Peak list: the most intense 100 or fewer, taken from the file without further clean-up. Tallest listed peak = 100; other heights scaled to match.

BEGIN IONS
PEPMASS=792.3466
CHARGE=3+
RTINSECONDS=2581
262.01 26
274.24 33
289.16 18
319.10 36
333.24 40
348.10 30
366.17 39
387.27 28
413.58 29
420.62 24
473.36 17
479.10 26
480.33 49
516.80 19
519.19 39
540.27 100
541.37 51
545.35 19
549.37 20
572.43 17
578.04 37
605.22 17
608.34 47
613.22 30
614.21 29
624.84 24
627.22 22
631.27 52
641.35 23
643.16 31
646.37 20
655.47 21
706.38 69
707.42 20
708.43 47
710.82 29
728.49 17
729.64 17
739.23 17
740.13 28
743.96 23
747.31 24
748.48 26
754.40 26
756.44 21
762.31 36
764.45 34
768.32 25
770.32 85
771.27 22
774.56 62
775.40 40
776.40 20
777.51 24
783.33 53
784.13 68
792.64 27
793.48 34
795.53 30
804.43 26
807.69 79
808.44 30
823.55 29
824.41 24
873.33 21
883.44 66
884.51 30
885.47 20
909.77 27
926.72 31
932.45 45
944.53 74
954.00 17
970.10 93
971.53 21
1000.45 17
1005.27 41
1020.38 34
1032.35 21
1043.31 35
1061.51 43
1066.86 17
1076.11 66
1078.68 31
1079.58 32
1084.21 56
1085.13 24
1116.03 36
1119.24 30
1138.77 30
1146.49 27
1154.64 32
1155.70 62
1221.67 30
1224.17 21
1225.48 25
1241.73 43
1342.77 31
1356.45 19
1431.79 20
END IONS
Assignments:
274.24	y_2
540.27	y_4
655.47	y_5
770.32	y_6
883.44	y_7
1020.38	y_8
807.69	y_13²⁺
970.10	y_16²⁺
1005.27	y_17²⁺
366.17	b_3
631.27	b_6
762.31	b_7
932.45	b_9
1061.51	b_10
348.10	b_3-H2O
771.27	y_6 isotope
884.51	y_7 isotope
Candidate sequences:
- DSYAGHMGIEYMHIDDHEVR - almost certain
Mods: none; Molecular formula: C101H147N29O34S2; Matched intensity: 25%; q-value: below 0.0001; Taxon: Cutibacterium granulosum

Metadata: Organism of origin: Cutibacterium granulosum DSM 20700. The digestion used trypsin. Tandem mass spectra were obtained on Orbitrap Fusion Lumos by means of CID fragmentation. Low-resolution MS/MS; allow 0.5 m/z on fragment masses.